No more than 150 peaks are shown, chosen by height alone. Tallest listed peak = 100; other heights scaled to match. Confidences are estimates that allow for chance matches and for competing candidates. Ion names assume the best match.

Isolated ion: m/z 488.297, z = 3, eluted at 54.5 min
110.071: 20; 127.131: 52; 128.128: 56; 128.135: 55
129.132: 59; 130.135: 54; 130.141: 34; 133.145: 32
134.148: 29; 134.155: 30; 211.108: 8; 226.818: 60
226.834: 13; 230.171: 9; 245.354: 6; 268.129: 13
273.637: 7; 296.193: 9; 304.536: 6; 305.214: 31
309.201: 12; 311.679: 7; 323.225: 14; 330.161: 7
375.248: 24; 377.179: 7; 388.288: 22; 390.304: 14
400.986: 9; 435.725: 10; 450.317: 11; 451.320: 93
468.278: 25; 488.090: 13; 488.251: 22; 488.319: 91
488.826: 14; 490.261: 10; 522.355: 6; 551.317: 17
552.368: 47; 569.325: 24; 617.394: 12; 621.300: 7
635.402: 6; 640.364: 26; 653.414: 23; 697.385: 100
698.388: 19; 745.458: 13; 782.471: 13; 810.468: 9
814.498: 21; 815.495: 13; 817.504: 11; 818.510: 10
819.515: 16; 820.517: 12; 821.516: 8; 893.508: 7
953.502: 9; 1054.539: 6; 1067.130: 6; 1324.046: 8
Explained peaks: 451.320 = y1 +K(+304.21); 552.368 = y2 +T; 653.414 = y3 +T; 468.278 = b1 +(+304.21)-Y; 569.325 = b2 +T; 640.364 = b3 +A; 697.385 = b4 +G; 810.468 = b5 +L; 635.402 = y3-H2O; 551.317 = b2-H2O; 893.508 = b6-H2O; 782.471 = a5; 305.214 = tag ion; 127.131 = tag reporter; 128.128 = tag reporter; 128.135 = tag reporter; 129.132 = tag reporter; 130.135 = tag reporter; 130.141 = tag reporter; 133.145 = tag reporter; 134.148 = tag reporter; 134.155 = tag reporter; 698.388 = b4 M+1
Match: (+304.21)-YTAGLTTK(+304.21)
How sure: 0.99
Theoretical neutral mass: 1461.8688 Da
Bond coverage: 7 of 7
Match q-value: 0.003
Precursor neutral mass: 1461.869 Da

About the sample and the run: The peptides result from digestion with trypsin. Acquisition instrument: Orbitrap Fusion Lumos.